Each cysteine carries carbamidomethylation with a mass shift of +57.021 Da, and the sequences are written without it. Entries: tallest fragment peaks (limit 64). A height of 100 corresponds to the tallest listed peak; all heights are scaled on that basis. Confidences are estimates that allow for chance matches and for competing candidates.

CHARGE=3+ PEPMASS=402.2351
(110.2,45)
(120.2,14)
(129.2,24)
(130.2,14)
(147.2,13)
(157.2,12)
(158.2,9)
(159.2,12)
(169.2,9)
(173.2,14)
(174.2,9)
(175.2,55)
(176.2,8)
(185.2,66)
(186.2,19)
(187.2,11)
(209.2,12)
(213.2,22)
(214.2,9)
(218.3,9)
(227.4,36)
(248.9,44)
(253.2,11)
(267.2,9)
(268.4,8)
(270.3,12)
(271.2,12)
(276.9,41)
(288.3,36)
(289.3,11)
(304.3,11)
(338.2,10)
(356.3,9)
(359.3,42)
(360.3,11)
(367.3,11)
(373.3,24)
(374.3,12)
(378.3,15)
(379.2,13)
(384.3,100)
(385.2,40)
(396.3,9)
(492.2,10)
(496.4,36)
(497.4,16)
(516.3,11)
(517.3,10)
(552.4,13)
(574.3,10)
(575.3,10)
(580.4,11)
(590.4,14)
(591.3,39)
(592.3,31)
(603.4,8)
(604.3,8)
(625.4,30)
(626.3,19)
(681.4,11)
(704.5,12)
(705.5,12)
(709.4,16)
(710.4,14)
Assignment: IRNPVEHALR
How sure: firm, 99%
PTMs: none
Elemental formula: C52H89N19O14
Theoretical neutral mass: 1203.6836 Da
Precursor error: -0.1 ppm
Matched intensity: 38%
Bonds covered: 7 of 9
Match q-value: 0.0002
From protein: Uncharacterized protein (SPN3US_0257, G5DF00)
Position in protein: 80-89
Species: Salmonella phage
Observed mass: 1203.683 Da
Fragment matches: y1+ = 175.2; y2+ = 288.3; y3+ = 359.3; y4+ = 496.4; y4++ = 248.9; y5+ = 625.4; b2+ = 270.3; b3+ = 384.3; b5+ = 580.4; b6+ = 709.4; y1-H2O+ = 157.2; y2-NH3+ = 271.2; b2-NH3+ = 253.2; a3+ = 356.3; H immonium = 110.2; y3+ isotope = 360.3

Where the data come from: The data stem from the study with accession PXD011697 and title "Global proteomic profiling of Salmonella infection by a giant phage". The sample was obtained from Salmonella phage SPN3US. The digestion used trypsin. The peptides were measured on Orbitrap Fusion Lumos. The fragment scans are low resolution (about ±0.5 m/z).